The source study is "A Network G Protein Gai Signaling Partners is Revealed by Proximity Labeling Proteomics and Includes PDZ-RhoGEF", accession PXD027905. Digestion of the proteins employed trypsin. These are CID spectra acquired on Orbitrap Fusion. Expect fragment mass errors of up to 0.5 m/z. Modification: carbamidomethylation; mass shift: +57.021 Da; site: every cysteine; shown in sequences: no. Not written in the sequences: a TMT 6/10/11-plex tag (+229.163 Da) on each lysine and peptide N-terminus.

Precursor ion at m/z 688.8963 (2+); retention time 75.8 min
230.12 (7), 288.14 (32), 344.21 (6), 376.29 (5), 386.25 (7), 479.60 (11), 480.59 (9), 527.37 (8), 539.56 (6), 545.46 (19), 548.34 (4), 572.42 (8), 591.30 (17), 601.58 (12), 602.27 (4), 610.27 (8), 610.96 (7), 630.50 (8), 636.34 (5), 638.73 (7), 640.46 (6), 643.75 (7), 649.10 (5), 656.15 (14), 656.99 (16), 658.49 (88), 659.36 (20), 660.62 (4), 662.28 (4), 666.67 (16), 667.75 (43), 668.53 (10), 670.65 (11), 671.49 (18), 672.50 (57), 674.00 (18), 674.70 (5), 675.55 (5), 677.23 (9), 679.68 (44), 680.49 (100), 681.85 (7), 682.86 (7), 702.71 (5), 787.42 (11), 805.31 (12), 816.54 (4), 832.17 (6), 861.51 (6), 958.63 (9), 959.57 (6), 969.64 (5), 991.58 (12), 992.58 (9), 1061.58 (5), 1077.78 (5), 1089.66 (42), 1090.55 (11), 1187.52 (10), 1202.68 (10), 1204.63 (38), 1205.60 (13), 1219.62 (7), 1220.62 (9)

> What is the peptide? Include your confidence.
RGEFIQEIR
Chance of being right: 98%

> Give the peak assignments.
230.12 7 ?
288.14 32 y2
344.21 6 ?
376.29 5 ?
386.25 7 b1
479.60 11 ?
480.59 9 ?
527.37 8 y4-H2O
539.56 6 ?
545.46 19 y4 or b7(2+)
548.34 4 ?
572.42 8 b3
591.30 17 ?
601.58 12 ?
602.27 4 ?
610.27 8 ?
610.96 7 ?
630.50 8 ?
636.34 5 ?
638.73 7 ?
640.46 6 y5-H2O
643.75 7 ?
649.10 5 ?
656.15 14 ?
656.99 16 ?
658.49 88 y5
659.36 20 y5+i
660.62 4 ?
662.28 4 ?
666.67 16 ?
667.75 43 ?
668.53 10 ?
670.65 11 ?
671.49 18 ?
672.50 57 ?
674.00 18 ?
674.70 5 ?
675.55 5 ?
677.23 9 ?
679.68 44 precursor-H2O(2+)
680.49 100 ?
681.85 7 ?
682.86 7 ?
702.71 5 ?
787.42 11 y6-H2O
805.31 12 ?
816.54 4 ?
832.17 6 ?
861.51 6 ?
958.63 9 ?
959.57 6 ?
969.64 5 ?
991.58 12 y8
992.58 9 y8+i
1061.58 5 a7
1077.78 5 ?
1089.66 42 b7
1090.55 11 b7+i
1187.52 10 ?
1202.68 10 b8
1204.63 38 ?
1205.60 13 ?
1219.62 7 ?
1220.62 9 ?